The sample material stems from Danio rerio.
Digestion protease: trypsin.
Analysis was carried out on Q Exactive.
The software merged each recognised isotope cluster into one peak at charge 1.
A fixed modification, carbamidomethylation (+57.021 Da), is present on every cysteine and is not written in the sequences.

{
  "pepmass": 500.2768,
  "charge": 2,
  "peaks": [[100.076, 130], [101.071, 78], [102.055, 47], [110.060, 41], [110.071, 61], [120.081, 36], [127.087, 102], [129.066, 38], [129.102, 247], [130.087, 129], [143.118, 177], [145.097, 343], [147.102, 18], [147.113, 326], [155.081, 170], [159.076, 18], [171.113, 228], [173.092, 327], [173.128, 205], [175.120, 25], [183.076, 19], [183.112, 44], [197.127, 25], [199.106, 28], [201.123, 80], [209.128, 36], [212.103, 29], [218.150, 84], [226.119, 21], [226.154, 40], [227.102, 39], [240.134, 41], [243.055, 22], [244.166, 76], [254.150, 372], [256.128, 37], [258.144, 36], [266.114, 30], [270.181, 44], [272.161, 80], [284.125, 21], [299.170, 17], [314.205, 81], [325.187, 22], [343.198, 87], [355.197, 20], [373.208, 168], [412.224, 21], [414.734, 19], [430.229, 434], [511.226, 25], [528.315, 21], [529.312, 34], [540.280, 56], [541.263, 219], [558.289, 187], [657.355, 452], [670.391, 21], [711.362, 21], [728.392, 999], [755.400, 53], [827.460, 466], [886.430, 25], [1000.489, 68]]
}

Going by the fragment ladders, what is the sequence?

The neutral mass is 998.539 Da for the 2+ precursor at m/z 500.2768.

In the y series, reading runs from the C-terminus and begins at water plus a proton (19.018):
y1 147.113: +128.095 = K
y3 373.208: +226.095 = a gap that may be E + P (this step gives no order)
y4 430.229: +57.021 = G
y5 558.289: +128.060 = Q
y6 657.355: +99.066 = V
y7 728.392: +71.037 = A
y8 827.460: +99.068 = V
Delta mass, final y ion to intact peptide (MH+): 172.09 = a gap that may be A + T (this step gives no order)

b ladder, starting at 1.007 for a proton, read from the N-terminus:
b2 173.092: +172.085 = a gap that may be A + T (this step gives no order)
b3 272.161: +99.069 = V
b4 343.198: +71.037 = A

The steps fix <172.085>VAVQG<226.095>K, where a mass stands for residues that they leave open.

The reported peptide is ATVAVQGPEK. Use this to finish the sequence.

AT accounts for the 172.085 gap (calc. 172.085).
PE accounts for the 226.095 gap (calc. 226.095).
The peptide's calculated mass is 998.540 Da.

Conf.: 99%
Labelled peaks: imm. Q = 101.071; imm. E = 102.055; y1-H2O = 129.102; y1-NH3 = 130.087; int VA-CO = 143.118; a2 = 145.097; y1 = 147.113; b2-H2O = 155.081; int VA = 171.113; b2 = 173.092; int TV-CO = 173.128; int TV-H2O = 183.112; int PE-CO = 199.106; int TV = 201.123; int PE = 227.102; a3 = 244.166; b3-H2O = 254.150; y2-H2O = 258.144; int GPE-H2O = 266.114; int VAV = 270.181; b3 = 272.161; int GPE = 284.125; int AVQ = 299.170; b4-H2O = 325.187; b4 = 343.198; y3-H2O = 355.197; y3 = 373.208; y4 = 430.229; y5-H2O = 540.280; y5-NH3 = 541.263; y5 = 558.289; y6 = 657.355; y7-NH3 = 711.362; y7 = 728.392; y8 = 827.460